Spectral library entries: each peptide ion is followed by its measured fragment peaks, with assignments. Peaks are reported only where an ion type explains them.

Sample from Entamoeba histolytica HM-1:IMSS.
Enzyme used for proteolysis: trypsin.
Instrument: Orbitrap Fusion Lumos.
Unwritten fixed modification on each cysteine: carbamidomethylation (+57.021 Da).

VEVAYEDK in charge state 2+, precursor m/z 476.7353
```
102.0548=3042 "Imm-E"
129.1021=3608 "y1-H2O"
130.0862=1245 "y1-NH3"
136.0756=3428 "Imm-Y"
143.1178=765 "int VA-CO"
147.1128=2083 "y1"
171.1128=555 "int VA"
201.1234=10000 "a2"
207.1129=724 "int AY-CO"
229.1183=8208 "b2"
235.1072=963 "int AY"
244.1296=505 "y2-H2O"
262.1396=3943 "y2"
293.1128=759 "int YE"
300.1557=514 "int EVA"
328.1875=466 "b3"
334.1763=846 "int VAY"
364.1512=421 "int AYE"
373.1725=1836 "y3-H2O"
391.1819=1930 "y3"
408.1409=814 "int YED"
463.2182=416 "int EVAY"
479.1776=545 "int AYED"
554.2451=3518 "y4"
625.2811=4651 "y5"
724.3497=7397 "y6"
835.3807=1006 "y7-H2O"
853.3920=3130 "y7"
```
Conf.: 99%

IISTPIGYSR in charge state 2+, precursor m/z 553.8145
```
136.0757=415 "Imm-Y"
161.0924=128 "int ST-CO"
171.0764=211 "int ST-H2O"
175.1189=446 "y1"
183.1129=103 "int IS-H2O"
183.1492=319 "int PI-CO"
189.0870=123 "int ST"
199.1805=6729 "a2"
201.1234=197 "int IS"
211.1445=166 "int PI"
227.1756=2139 "b2"
245.1248=124 "y2-NH3"
262.1509=165 "y2"
296.1968=515 "b3-H2O"
314.2055=235 "b3"
346.6900=1019 "y6(2+)"
388.2090=307 "y7-H2O(2+)"
397.2135=136 "y7(2+)"
397.2446=201 "b4-H2O"
482.2359=797 "y4"
595.3208=427 "y5"
674.3599=154 "y6-H2O"
675.3460=385 "y6-NH3"
692.3719=4617 "y6"
793.4198=804 "y7"
862.4409=308 "y8-H2O"
880.4507=10000 "y8"
993.5353=850 "y9"
```
Conf.: 99%

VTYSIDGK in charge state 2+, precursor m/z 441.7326
```
129.1021=8139 "y1-H2O"
130.0861=5608 "y1-NH3"
136.0756=4675 "Imm-Y"
147.1127=10000 "y1"
173.1283=3355 "a2"
183.1125=2036 "b2-H2O"
201.1234=1623 "b2"
204.1343=1775 "y2"
319.1612=1737 "y3"
432.2456=775 "y4"
519.2781=1710 "y5"
682.3394=2775 "y6"
783.3888=1646 "y7"
```
Conf.: 99%

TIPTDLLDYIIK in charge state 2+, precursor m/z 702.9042
```
147.1128=2747 "y1"
171.1129=1858 "int PT-CO"
181.0967=495 "int PT-H2O"
187.1441=10000 "a2"
197.1287=640 "b2-H2O"
199.1077=2402 "int PT"
201.1236=582 "int DL-CO"
215.1393=1843 "b2"
229.1186=656 "int DL"
260.1970=1332 "y2"
314.1349=1716 "int PTD"
392.1801=681 "int LDY"
427.2183=1147 "int IPTD"
536.3442=1267 "y4"
595.8376=3218 "y10(2+)"
651.3745=895 "y5"
655.3291=1366 "int PTDLLD"
764.4530=1503 "y6"
877.5403=975 "y7"
992.5659=2212 "y8"
1093.6143=2974 "y9"
1190.6669=2522 "y10"
```
Conf.: 99%

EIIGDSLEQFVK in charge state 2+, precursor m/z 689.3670
```
143.1179=2296 "int IG-CO"
147.1127=2020 "y1"
171.1128=1114 "int IG"
173.1286=537 "int SL-CO"
199.1806=729 "int II-CO"
201.1240=782 "int SL"
215.1391=10000 "a2"
225.1234=843 "b2-H2O"
227.1752=318 "int II"
243.1340=3784 "b2"
246.1815=477 "y2"
258.1089=439 "int EQ"
276.1342=303 "int QF"
286.1397=909 "int IGD"
338.2085=699 "b3-H2O"
373.1718=325 "int IGDS"
393.2504=1216 "y3"
405.1779=325 "int EQF"
504.2842=310 "y4-NH3"
521.3096=1075 "y4"
650.3500=1366 "y5"
763.4304=836 "y6"
850.4669=1884 "y7"
965.4914=1382 "y8"
1005.4951=534 "y9-NH3"
1022.5135=6787 "y9"
1135.5978=3408 "y10"
```
Conf.: 99%